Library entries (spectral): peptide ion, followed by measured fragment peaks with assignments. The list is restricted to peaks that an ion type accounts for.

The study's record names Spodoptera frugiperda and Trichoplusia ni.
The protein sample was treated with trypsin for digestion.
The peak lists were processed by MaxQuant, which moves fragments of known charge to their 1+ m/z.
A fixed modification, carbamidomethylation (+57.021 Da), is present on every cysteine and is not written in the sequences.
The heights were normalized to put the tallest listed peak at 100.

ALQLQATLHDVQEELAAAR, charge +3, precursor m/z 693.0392
1238.613,100 (y11)
157.133,86 (a2)
1101.553,60 (y10)
175.119,48 (y1)
1634.816,45 (y15-NH3)
313.187,44 (b3)
185.128,38 (b2)
887.456,36 (y8)
986.525,34 (y9)
759.398,31 (y7)
242.150,30 (int LQ)
110.072,29 (imm H)
1764.921,27 (y16)
501.315,25 (y5)
1875.960,24 (y17-NH3)
388.230,24 (y4)
630.351,20 (y6)
1523.779,19 (y14)
1351.694,18 (y12)
214.155,13 (int LQ-CO)
253.093,13 (int HD)
317.193,13 (y3)
1452.744,8 (y13)
352.199,8 (int TLH)
1505.770,7 (y14-H2O)
726.874,7 (y13(2+))
870.431,6 (y8-NH3)
246.156,6 (y2)
1220.598,6 (y11-H2O)
158.093,6 (y1-NH3)
200.103,5 (int QA)
1084.526,5 (y10-NH3)
1746.904,5 (y16-H2O)
370.210,5 (int QLQ)
869.445,4 (y8-H2O)
423.237,4 (int ATLH)
426.272,4 (b4)
467.223,4 (int TLHD)
414.234,4 (int LQAT)
How sure: 0.99

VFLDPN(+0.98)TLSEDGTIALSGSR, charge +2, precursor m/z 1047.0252
1618.792,100 (y16)
219.149,41 (a2)
247.144,37 (b2)
1192.582,32 (y12)
861.479,31 (y9)
1305.662,22 (y13)
120.081,22 (imm F)
1406.710,17 (y14)
406.205,15 (y4)
1600.784,15 (y16-H2O)
1521.738,14 (y15)
976.507,14 (y10)
590.327,13 (y6)
1105.548,12 (y11)
175.119,11 (y1)
376.188,11 (int FLD)
314.135,10 (int PN(+0.98)T)
213.087,9 (int DP)
519.289,8 (y5)
296.124,6 (int PN(+0.98)T-H2O)
703.408,6 (y7)
319.172,5 (y3)
189.087,5 (int N(+0.98)T-CO)
229.118,5 (int LD)
475.256,5 (b4)
201.124,4 (int LS)
261.159,3 (int FL)
233.165,3 (int FL-CO)
514.248,3 (int PN(+0.98)TLS)
1174.568,3 (y12-H2O)
185.092,3 (int DP-CO)
360.229,2 (b3)
643.297,2 (int PN(+0.98)TLSE)
217.082,2 (int N(+0.98)T)
197.129,2 (int TL-H2O)
788.380,2 (b7)
804.464,2 (y8)
187.144,2 (int TL-CO)
158.092,2 (y1-NH3)
302.096,2 (int EDG)
328.113,2 (int DPN(+0.98))
215.139,1 (int TL)
1087.538,1 (y11-H2O)
How sure: 0.99

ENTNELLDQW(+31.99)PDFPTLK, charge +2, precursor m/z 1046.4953
458.297,100 (y4)
817.444,73 (y7)
120.081,71 (imm F)
605.366,65 (y5)
570.211,53 (b5-H2O)
244.093,49 (b2)
1278.600,43 (y10)
216.098,32 (a2)
215.139,31 (int TL)
1391.683,28 (y11)
147.113,26 (y1)
129.102,24 (y1-H2O)
327.129,24 (b3-H2O)
345.140,23 (b3)
360.155,23 (int PDF)
187.144,23 (int TL-CO)
1018.486,23 (y8-NH3)
226.082,23 (b2-H2O)
357.176,21 (int NEL)
260.197,21 (y2)
1035.515,15 (y8)
440.286,15 (y4-H2O)
213.087,14 (int PD)
1146.542,13 (y9-NH3)
130.086,13 (y1-NH3)
1163.571,12 (y9)
181.097,11 (int PT-H2O)
343.234,11 (y3-H2O)
588.221,11 (b5)
361.245,10 (y3)
217.133,10 (int FP-CO)
462.161,9 (int DQW(+31.99))
243.133,9 (int EL)
171.112,8 (int PT-CO)
684.290,8 (b6-NH3)
459.185,7 (b4)
245.128,7 (int FP)
199.108,7 (int PT)
How sure: 0.90